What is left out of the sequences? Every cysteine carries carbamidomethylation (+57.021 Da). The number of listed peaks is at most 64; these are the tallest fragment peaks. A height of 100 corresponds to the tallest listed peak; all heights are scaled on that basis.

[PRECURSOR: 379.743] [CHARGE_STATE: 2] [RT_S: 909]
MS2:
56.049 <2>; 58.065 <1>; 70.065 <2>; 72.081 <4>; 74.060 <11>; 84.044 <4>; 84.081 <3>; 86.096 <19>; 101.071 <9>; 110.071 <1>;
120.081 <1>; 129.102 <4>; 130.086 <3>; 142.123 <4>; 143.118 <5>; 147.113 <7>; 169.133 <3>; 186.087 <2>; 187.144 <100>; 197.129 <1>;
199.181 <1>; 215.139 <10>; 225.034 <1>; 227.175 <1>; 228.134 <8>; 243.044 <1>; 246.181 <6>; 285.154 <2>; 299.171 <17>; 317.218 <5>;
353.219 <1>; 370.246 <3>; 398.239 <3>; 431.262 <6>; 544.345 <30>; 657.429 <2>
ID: TILNAVK, probability 98%
Chemical formula: C34H63N9O10
Matched intensity: 86%
Residues the ladder does not order: none
Peak annotations:
mz,ion
72.081,immonium V
74.060,a1
84.081,immonium K-NH3
86.096,immonium L/I
129.102,y1-H2O
130.086,y1-NH3
147.113,y1
186.087,int NA
187.144,a2
197.129,b2-H2O
199.181,int IL-CO
215.139,b2
227.175,int IL
228.134,int LN
246.181,y2
285.154,int NAV
299.171,int LNA
317.218,y3
398.239,int LNAV
431.262,y4
544.345,y5
657.429,y6

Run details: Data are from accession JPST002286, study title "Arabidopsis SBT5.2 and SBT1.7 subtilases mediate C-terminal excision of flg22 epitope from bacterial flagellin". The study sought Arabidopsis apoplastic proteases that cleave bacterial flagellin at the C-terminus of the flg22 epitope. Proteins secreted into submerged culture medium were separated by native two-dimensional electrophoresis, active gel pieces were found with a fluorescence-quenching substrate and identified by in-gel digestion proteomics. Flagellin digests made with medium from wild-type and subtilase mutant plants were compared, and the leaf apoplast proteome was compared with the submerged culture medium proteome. Proteins were digested with trypsin. The fragmentation method was HCD, and the measurements were made on Q Exactive.